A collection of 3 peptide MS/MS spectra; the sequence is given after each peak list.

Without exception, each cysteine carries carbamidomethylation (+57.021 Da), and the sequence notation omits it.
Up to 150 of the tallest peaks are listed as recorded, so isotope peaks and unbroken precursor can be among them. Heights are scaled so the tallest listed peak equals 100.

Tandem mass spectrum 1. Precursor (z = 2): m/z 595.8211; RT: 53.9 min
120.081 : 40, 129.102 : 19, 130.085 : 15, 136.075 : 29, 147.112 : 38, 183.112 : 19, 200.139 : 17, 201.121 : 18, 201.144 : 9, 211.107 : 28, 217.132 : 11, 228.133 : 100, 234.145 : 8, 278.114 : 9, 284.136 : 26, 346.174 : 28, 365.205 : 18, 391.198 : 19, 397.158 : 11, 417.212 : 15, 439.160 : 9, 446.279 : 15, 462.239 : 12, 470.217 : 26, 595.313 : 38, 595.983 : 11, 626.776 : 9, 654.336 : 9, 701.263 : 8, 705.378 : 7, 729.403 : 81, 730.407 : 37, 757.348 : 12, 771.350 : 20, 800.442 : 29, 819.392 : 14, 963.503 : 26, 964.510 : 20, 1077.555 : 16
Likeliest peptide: LNYAPWWIK 0.99
Calculated monoisotopic mass: 1189.6284 Da | Taxon: Caenorhabditis elegans | Observed mass: 1189.628 Da | Stretches of unproven order: P5-W6, W7-I8
What each peak is: y1-H2O at 129.102; y1-NH3 at 130.085; immonium Y at 136.075; y1 at 147.112; a2 at 200.139; b2-NH3 at 211.107; b2 at 228.133; internal NY at 278.114; internal PW at 284.136; y5++ at 365.205; b3 at 391.198; y3 at 446.279; b4 at 462.239; internal PWW at 470.217; y5 at 729.403; y5 13C at 730.407; y6 at 800.442; y7 at 963.503; y7 13C at 964.510; y8 at 1077.555

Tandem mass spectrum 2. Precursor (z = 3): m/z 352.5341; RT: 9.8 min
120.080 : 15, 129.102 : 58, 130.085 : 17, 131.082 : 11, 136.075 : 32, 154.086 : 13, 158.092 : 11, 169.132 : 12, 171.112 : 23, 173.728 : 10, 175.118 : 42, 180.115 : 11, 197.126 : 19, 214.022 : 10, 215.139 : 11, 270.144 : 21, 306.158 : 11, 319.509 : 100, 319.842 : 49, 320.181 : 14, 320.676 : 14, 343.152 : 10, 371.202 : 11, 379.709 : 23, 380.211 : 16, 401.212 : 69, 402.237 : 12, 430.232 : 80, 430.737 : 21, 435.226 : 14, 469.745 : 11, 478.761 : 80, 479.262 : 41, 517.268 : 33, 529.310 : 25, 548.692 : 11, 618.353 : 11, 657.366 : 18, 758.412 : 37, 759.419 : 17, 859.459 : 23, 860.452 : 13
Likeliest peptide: VPTTQKPER 0.99
Calculated monoisotopic mass: 1054.5771 Da | Taxon: Caenorhabditis elegans | Observed mass: 1054.580 Da | Stretches of unproven order: P7-E8
What each peak is: y1-NH3 at 158.092; a2 at 169.132; y1 at 175.118; b2 at 197.126; y8+++ at 319.509; y8+++ 13C at 319.842; y5-H2O++ at 320.181; y5-NH3++ at 320.676; y6-NH3++ at 371.202; y6++ at 379.709; y6++ 13C at 380.211; y3 at 401.212; y7++ at 430.232; y7++ 13C at 430.737; y8++ at 478.761; y8++ 13C at 479.262; y4 at 529.310; y5 at 657.366; y6 at 758.412; y6 13C at 759.419; y7 at 859.459

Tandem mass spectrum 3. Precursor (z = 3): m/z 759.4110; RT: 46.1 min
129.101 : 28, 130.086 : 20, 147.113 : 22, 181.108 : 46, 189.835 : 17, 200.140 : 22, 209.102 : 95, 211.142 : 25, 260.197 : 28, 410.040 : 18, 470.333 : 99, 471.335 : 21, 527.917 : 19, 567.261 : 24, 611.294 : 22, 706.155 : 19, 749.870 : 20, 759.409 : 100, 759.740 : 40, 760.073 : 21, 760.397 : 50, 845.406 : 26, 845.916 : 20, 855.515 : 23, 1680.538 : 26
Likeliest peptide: HATWAKPGWDATVANTVPLIK 0.90
Calculated monoisotopic mass: 2275.2113 Da | Taxon: Caenorhabditis elegans | Observed mass: 2275.211 Da | Stretches of unproven order: H1-A2, T3-A5, K6-A11, T12-V13, A14-V17, P18-L19
What each peak is: y1-H2O at 129.101; y1-NH3 at 130.086; y1 at 147.113; a2 at 181.108; internal AK at 200.140; b2 at 209.102; internal PL at 211.142; y2 at 260.197; y4 at 470.333; y4 13C at 471.335; b5 at 567.261; b11++ at 611.294; precursor+++ at 759.409; precursor+++ 13C at 759.740; precursor+++ 13C2 at 760.073; b16-H2O++ at 845.406; y8 at 855.515

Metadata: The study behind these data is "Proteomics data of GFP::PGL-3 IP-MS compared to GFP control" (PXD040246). Organism: Caenorhabditis elegans. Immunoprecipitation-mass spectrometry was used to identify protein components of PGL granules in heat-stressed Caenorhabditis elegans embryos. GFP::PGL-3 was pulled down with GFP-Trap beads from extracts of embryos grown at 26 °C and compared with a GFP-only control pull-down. Proteolysis: trypsin. Instrument: Orbitrap Exploris 480; fragmentation: HCD.